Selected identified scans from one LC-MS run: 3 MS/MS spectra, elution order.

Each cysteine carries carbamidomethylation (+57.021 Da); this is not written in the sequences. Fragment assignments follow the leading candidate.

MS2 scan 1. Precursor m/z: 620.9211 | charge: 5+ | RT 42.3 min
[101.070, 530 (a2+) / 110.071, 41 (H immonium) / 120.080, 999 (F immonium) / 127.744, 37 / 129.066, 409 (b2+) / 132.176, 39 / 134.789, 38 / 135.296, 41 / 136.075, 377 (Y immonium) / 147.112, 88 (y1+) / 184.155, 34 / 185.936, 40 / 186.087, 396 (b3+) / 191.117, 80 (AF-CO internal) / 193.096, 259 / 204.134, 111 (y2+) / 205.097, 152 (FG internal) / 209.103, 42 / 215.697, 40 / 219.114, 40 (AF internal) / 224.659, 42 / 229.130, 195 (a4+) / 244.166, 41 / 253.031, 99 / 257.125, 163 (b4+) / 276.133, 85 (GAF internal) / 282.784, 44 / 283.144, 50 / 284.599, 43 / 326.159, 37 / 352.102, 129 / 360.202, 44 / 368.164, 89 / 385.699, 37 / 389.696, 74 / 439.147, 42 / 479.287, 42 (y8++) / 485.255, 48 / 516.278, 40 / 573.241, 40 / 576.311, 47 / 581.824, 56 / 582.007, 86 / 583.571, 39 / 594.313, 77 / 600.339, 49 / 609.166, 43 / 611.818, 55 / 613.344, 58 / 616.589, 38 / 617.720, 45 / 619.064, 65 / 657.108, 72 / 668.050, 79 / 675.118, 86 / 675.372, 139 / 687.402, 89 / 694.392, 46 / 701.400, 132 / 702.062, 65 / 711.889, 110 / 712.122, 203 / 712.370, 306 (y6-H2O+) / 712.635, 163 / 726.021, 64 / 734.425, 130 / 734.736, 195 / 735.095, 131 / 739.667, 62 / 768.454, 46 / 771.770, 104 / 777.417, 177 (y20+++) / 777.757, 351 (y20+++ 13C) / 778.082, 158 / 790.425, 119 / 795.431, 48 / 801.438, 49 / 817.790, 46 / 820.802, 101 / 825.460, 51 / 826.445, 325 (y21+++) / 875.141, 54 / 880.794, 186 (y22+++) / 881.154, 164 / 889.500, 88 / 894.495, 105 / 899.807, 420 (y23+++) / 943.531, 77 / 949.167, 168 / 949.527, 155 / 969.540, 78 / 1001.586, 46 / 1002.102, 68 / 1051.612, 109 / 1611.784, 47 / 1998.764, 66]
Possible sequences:
1) GAGAFGYFEVTHDITKYSKAKVFEHIGK | probable, 90%

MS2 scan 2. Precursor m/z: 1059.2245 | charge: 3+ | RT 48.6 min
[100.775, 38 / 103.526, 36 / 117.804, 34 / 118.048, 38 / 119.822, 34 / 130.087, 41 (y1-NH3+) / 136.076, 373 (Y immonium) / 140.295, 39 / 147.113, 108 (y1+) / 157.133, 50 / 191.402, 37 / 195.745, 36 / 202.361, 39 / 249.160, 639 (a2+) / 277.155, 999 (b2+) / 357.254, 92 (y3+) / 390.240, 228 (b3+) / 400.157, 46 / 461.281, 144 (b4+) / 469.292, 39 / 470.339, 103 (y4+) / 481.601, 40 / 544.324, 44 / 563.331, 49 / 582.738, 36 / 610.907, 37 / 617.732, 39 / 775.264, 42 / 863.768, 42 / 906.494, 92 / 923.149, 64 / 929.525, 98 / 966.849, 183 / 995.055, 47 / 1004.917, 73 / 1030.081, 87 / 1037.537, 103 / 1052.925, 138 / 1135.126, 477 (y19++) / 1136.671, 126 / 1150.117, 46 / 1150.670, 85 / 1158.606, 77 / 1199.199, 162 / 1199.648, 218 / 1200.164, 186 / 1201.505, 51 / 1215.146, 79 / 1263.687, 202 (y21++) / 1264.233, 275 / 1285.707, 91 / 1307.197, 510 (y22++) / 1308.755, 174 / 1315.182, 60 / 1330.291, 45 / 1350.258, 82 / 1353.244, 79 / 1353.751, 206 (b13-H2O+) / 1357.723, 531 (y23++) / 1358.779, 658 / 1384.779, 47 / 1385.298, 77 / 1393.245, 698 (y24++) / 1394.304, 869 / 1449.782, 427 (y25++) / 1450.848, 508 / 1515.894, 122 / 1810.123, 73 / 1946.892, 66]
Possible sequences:
1) YLIATSEQPIAALHRDEWLRPEDLPIK selected as M+1 | probable, 90%

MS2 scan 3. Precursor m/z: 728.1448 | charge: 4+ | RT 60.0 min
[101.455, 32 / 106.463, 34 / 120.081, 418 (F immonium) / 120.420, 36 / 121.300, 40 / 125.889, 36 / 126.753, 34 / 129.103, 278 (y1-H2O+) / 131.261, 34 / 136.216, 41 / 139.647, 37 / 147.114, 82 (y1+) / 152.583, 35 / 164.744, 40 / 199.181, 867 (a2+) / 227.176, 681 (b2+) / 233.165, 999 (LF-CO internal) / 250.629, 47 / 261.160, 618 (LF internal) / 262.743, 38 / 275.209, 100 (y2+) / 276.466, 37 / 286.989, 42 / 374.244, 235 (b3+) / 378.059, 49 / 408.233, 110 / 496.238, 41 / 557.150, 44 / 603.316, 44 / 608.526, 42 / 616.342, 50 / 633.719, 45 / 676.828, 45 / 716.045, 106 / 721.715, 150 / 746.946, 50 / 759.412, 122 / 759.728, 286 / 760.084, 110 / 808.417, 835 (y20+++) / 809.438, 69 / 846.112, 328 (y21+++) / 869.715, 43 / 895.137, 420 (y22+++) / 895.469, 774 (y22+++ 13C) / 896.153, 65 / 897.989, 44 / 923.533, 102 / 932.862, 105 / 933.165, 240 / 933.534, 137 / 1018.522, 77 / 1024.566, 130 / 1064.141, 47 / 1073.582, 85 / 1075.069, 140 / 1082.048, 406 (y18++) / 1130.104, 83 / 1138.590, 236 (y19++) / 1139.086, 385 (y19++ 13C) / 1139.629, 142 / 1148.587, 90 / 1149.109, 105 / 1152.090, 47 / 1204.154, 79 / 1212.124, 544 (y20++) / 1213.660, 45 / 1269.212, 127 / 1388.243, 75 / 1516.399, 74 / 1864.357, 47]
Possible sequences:
1) ILFIFIDSDHTDNQRILEFFGLKK | probable, 90%

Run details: The sample material stems from Homo sapiens. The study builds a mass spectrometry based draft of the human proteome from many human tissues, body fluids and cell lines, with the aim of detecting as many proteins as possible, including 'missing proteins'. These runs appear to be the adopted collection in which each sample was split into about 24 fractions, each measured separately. Protein digestion was performed with trypsin. The fragments were produced by HCD.